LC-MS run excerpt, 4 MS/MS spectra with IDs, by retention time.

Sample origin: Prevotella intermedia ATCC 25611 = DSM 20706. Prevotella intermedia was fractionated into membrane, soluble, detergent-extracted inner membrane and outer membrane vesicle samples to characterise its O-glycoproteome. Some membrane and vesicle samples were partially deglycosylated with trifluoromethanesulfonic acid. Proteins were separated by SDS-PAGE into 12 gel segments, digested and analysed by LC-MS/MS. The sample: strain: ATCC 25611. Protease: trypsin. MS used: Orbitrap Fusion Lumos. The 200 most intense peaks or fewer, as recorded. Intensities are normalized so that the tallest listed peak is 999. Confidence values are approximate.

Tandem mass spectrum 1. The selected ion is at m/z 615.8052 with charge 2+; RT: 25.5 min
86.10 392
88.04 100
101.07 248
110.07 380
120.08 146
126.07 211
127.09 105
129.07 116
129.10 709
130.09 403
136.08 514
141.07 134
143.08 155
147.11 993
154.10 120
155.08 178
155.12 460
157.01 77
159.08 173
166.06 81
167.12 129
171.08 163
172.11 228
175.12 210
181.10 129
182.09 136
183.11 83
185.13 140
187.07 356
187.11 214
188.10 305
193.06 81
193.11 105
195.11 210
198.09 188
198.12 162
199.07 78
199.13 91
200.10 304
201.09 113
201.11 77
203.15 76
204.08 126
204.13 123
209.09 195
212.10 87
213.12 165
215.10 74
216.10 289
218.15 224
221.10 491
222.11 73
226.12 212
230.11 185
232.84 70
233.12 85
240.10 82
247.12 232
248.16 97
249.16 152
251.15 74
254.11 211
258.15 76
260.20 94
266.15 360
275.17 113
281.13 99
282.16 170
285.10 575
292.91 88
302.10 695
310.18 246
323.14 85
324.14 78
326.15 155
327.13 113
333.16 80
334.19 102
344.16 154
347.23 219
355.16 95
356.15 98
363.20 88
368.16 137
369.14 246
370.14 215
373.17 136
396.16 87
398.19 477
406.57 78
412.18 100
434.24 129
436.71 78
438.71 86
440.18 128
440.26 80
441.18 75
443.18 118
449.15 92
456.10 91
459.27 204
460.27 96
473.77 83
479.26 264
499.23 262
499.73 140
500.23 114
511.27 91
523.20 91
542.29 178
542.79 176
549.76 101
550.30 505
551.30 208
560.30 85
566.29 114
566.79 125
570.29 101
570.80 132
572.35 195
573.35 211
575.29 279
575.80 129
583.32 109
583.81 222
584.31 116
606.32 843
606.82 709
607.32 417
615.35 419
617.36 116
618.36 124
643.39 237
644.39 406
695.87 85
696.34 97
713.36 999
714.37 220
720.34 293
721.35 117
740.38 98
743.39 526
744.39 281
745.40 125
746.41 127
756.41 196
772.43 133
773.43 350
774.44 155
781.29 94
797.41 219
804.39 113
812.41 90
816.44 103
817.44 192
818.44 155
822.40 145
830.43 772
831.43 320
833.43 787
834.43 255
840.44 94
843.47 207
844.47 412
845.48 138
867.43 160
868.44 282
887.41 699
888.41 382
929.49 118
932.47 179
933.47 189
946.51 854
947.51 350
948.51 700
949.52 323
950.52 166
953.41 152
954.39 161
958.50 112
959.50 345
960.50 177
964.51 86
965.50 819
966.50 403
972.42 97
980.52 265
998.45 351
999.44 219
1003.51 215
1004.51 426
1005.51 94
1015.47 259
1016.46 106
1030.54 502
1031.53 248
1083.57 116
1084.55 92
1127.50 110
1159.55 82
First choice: M(ox)HLLEEDSIK
Assignment confidence: 0.99
Mods: oxidation on M1
Error: -0.3 ppm
Bonds covered: 7 of 9
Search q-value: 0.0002
From protein: Lon protease (lon, A0A2M8TTH5)
Fragment matches: imm(L/I) 86.10, imm(D) 88.04, imm(H) 110.07, y1-H2O 129.10, y1-NH3 130.09, y1 147.11, b2-CH4SO 221.10, b2-CH4SO M+1 222.11, y2 260.20, b2 285.10, b3-CH4SO 334.19, y3 347.23, b3 398.19, b4 511.27, y9++ 542.29, y9++ M+1 542.79, y6 720.34, y6 M+1 721.35, y7 833.43, y7 M+1 834.43, y8-NH3 929.49, y8 946.51, y8 M+1 947.51, b8-H2O 953.41, y9 1083.57

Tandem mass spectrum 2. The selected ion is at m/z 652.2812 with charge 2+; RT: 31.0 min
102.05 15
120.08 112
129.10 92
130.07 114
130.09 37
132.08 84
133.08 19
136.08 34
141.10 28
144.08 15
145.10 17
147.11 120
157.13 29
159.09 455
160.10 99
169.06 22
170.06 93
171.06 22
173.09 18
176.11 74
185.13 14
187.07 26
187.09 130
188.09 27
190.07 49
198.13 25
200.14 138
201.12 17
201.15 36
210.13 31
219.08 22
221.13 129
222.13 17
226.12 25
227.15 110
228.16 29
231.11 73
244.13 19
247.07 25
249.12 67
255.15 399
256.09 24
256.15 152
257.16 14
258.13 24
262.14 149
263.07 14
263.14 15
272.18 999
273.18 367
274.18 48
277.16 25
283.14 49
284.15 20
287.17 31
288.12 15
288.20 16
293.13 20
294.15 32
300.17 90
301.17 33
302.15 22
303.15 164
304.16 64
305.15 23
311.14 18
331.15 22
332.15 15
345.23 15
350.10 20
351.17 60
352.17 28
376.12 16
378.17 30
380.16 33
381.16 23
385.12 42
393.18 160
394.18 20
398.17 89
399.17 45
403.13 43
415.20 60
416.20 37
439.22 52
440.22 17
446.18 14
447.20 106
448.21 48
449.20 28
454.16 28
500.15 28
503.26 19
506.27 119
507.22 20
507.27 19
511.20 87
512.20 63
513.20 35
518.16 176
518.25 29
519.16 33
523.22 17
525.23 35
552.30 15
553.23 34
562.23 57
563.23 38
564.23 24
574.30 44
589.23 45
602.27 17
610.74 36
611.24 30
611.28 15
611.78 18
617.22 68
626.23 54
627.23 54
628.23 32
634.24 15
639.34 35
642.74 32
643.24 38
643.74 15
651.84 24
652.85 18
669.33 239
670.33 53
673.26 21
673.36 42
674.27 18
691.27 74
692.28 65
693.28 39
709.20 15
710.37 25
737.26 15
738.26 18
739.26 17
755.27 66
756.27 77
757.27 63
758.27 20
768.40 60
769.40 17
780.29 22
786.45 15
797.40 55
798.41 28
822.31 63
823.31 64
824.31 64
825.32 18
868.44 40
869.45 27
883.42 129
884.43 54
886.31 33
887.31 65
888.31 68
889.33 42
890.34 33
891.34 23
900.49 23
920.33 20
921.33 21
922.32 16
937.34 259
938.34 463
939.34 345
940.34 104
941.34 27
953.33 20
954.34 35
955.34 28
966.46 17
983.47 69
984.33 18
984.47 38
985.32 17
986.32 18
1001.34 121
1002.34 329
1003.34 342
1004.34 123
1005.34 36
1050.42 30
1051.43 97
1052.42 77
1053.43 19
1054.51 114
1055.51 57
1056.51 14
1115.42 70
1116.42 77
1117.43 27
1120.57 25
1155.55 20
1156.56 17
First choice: EGSM(ox)DVYLMDK
Assignment confidence: 0.99
Mods: oxidation on M4
Error: +0.5 ppm
Bonds covered: 8 of 10
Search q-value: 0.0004
Fragment matches: a1 102.05, y1-H2O 129.10, y1-NH3 130.09, imm(Y) 136.08, y1 147.11, b2-H2O 169.06, b2 187.07, y2-H2O 244.13, b3-H2O 256.09, y2 262.14, y2 M+1 263.14, y3 393.18, y3 M+1 394.18, b4-H2O 403.13, y4 506.27, y8-NH3++ 507.22, y4 M+1 507.27, b5-H2O 518.16, b5-H2O M+1 519.16, b6-H2O 617.22, y5 669.33, y5 M+1 670.33, y6 768.40, y6 M+1 769.40, b7-H2O 780.29, y7 883.42, y7 M+1 884.43, y8-CH4SO 966.46
Probable second peptide in the scan: FTADASASIYEK, 2+, precursor 651.81. Ions: b2 249.12, y3 439.22, y4 552.30, y5 639.34, y6 710.37, y7 797.40, y8 868.44, y9 983.47, y10 1054.51, y11 1155.55

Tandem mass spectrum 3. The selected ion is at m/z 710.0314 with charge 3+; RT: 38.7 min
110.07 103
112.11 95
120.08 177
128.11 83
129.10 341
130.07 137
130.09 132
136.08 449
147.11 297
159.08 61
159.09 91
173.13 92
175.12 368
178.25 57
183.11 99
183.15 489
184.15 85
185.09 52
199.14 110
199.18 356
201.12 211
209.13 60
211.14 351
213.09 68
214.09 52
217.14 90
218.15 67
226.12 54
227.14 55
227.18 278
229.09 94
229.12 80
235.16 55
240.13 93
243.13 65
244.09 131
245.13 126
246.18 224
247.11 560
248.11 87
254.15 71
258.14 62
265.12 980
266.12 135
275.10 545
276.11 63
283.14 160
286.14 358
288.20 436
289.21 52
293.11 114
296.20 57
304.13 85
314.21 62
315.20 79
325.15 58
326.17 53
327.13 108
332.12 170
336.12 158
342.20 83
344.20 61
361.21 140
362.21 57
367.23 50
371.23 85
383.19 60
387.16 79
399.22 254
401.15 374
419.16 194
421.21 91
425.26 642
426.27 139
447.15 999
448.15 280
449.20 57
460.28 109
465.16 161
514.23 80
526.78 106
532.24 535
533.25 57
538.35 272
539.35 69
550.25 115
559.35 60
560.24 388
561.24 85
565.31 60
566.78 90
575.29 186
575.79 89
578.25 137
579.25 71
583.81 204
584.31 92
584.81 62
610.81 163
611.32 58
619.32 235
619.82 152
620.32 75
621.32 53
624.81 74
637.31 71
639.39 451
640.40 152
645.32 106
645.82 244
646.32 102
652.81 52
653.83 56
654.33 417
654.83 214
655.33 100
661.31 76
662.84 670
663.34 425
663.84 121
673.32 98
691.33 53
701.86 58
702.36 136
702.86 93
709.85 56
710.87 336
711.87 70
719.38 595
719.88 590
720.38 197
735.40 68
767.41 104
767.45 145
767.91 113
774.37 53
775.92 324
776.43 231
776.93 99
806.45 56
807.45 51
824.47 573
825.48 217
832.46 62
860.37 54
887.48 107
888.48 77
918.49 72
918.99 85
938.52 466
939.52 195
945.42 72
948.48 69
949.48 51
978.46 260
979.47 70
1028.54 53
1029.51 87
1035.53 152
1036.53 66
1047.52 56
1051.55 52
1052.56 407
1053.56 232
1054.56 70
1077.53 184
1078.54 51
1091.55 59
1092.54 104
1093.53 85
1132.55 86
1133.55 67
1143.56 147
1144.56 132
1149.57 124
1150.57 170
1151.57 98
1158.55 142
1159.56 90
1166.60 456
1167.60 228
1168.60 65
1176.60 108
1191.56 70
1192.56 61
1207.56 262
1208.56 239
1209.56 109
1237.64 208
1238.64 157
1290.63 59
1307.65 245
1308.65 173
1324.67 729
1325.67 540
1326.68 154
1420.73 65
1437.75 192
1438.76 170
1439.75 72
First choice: EYGDIIISANNNGQTLHLR
Assignment confidence: 0.99
Mods: none
Error: +0.7 ppm
Bonds covered: 16 of 18
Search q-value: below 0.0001
Fragment matches: imm(H) 110.07, imm(Y) 136.08, internal SA 159.08, internal IS-CO 173.13, y1 175.12, internal IS-H2O 183.11, internal II-CO 199.18, internal IS 201.12, internal II 227.18, internal NN 229.09, internal DI 229.12, a2 265.12, a2 M+1 266.12, b2-H2O 275.10, b2-H2O M+1 276.11, internal GDI 286.14, y2 288.20, y2 M+1 289.21, b2 293.11, internal IIS-H2O 296.20, internal IIS 314.21, b3-H2O 332.12, internal YGD 336.12, internal DII 342.20, internal SANN 387.16, internal GDII 399.22, y3 425.26, y3 M+1 426.27, b4-H2O 447.15, b4-H2O M+1 448.15, internal YGDI 449.20, b4 465.16, y9++ 526.78, y4 538.35, y4 M+1 539.35, a5 550.25, b5-H2O 560.24, b5-H2O M+1 561.24, y10-NH3++ 575.29, y10-NH3++ M+1 575.79, b5 578.25, b5 M+1 579.25, y10++ 583.81, y10++ M+1 584.31, y10++ M+2 584.81, y11-NH3++ 610.81, y11-NH3++ M+1 611.32, y11++ 619.32, y11++ M+1 619.82, y11++ M+2 620.32, y5 639.39, y5 M+1 640.40, y12-H2O++ 653.83, y12-NH3++ 654.33, y12-NH3++ M+1 654.83, y12-NH3++ M+2 655.33, y12++ 662.84, y12++ M+1 663.34, y12++ M+2 663.84, b6-H2O 673.32, b6 691.33, y13++ 719.38, y13++ M+1 719.88, y13++ M+2 720.38, y14-NH3++ 767.41, y6 767.45, y14-NH3++ M+1 767.91, y14++ 775.92, y14++ M+1 776.43, y14++ M+2 776.93, y7 824.47, y7 M+1 825.48, y15++ 832.46, y17++ 918.49, y17++ M+1 918.99, y8 938.52, y8 M+1 939.52, y9-NH3 1035.53, y9-NH3 M+1 1036.53, y9 1052.56, y9 M+1 1053.56, y9 M+2 1054.56, y10-NH3 1149.57, y10-NH3 M+1 1150.57, y10-NH3 M+2 1151.57, y10 1166.60, y10 M+1 1167.60, y10 M+2 1168.60, y11 1237.64, y11 M+1 1238.64, y12-NH3 1307.65, y12-NH3 M+1 1308.65, y12 1324.67, y12 M+1 1325.67, y12 M+2 1326.68, y13-NH3 1420.73, y13 1437.75, y13 M+1 1438.76, y13 M+2 1439.75

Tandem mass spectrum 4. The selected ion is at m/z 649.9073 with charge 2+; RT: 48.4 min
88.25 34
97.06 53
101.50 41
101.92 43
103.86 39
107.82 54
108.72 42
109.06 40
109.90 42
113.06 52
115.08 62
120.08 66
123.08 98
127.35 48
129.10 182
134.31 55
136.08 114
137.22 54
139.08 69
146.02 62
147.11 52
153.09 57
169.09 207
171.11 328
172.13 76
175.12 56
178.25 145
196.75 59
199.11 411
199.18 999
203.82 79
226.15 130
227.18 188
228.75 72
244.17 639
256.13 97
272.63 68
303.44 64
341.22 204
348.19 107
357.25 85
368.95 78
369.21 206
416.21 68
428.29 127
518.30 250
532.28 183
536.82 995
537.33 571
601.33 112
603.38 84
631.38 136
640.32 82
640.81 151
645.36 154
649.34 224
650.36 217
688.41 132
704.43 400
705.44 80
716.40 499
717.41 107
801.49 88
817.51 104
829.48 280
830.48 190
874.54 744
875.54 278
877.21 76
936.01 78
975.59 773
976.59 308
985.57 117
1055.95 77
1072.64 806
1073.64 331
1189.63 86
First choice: LIPTGLYIALPK
Assignment confidence: 0.99
Mods: none
Error: -0.7 ppm
Bonds covered: 9 of 11
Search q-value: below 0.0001
Fragment matches: y1-H2O 129.10, imm(Y) 136.08, y1 147.11, internal GL 171.11, internal PT 199.11, a2 199.18, y2-H2O 226.15, b2 227.18, y2 244.17, internal PTG 256.13, internal YIA 348.19, y3 357.25, internal IPTG 369.21, y4 428.29, internal PTGLY 532.28, y10++ 536.82, y10++ M+1 537.33, internal PTGLYI 645.36, y6 704.43, y6 M+1 705.44, y7 817.51, y8 874.54, y8 M+1 875.54, y9 975.59, y9 M+1 976.59, y10 1072.64, y10 M+1 1073.64